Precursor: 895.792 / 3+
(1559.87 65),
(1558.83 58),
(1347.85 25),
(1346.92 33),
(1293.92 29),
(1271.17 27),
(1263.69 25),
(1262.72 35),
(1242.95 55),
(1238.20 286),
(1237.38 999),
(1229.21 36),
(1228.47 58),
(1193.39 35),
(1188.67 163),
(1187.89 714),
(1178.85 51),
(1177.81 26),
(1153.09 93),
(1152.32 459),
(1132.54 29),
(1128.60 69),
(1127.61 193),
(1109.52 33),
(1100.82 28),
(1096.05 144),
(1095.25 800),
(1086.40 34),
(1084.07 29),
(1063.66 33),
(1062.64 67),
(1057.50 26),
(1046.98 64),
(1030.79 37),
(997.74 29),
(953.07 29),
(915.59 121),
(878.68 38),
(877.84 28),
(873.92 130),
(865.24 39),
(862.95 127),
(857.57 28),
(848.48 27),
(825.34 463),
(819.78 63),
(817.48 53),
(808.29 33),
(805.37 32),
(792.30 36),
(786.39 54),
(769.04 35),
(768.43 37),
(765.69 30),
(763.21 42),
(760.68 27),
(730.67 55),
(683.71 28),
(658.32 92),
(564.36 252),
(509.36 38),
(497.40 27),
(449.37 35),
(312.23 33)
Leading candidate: VIVANPVSALLESGADPDEKPVEGEK, carrying a sodium ion in place of a proton (+21.982 Da) at an undetermined site (confidence 90%)
Source protein: Uncharacterized protein (Tb07.13M20.300, Q57YB5)
Residues: 583-608
Precursor neutral mass: 2684.354 Da
Annotated peaks: 658.32 (y6), 786.39 (y7 +K), 915.59 (y8 +E), 1127.61 (y10 +PD), 564.36 (y10^2), 1095.25 (y21^2), 1152.32 (y22^2 +N), 1187.89 (y23^2 +A), 1237.38 (y24^2 +V), 825.34 (y24^3), 1293.92 (y25^2 +I), 862.95 (y25^3), 312.23 (b3 +VIV), 497.40 (b5 +AN), 1558.83 (b16), 1109.52 (y10-H2O), 1128.60 (y10 13C), 1559.87 (b16 13C)

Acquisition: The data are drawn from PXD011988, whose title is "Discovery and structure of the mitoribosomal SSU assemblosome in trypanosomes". In terms of species, the sample is from Trypanosoma brucei brucei TREU927. Conditions of this sample: strain: TREU927; material: affinity-purified mitoribosomal small subunit assembly intermediate. Digestion enzyme: trypsin. Note that the instrument was LTQ Orbitrap Elite. Fragments were measured at unit resolution, so match them within 0.5 m/z.